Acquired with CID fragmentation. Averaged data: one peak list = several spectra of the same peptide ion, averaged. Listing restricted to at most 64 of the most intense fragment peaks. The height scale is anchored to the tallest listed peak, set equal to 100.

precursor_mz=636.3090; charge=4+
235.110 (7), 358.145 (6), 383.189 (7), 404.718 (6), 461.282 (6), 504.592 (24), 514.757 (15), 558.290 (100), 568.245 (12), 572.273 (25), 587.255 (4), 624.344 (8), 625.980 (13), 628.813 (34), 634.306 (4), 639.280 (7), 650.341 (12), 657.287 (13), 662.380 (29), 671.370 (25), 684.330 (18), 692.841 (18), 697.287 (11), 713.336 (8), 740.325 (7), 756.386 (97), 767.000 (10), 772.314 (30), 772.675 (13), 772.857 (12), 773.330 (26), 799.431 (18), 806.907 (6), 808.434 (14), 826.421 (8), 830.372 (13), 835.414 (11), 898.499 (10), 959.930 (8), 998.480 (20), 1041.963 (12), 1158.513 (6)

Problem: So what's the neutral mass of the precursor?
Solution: Take the m/z, subtract 1.00728, multiply what remains by 4, and you get 2541.207 Da.

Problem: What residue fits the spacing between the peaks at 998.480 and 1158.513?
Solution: Observed difference: 160.033. Matching residue: cysteine (C) with carbamidomethylation. Residue mass: 160.031.

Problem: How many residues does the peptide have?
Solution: Residue count: 22.

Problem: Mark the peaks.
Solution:
- 558.290: y5
- 671.370: y6
- 808.434: y7
- 404.718: y7 2+
- 514.757: y9 2+
- 572.273: y10 2+
- 628.813: y11 2+
- 692.841: y12 2+
- 772.857: y13 2+
- 830.372: y14 2+
- 959.930: y17 2+
- 740.325: y19 3+
- 772.675: y20 3+
- 461.282: b4
- 624.344: b5
- 998.480: b9
- 1158.513: b10
- 684.330: y12-NH3 2+
- 358.145: internal GYH
- 657.287: internal PHYSTA

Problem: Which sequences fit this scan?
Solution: LLPHYSTADC[+57.0215]QIDGYHIPANTR, probability 99%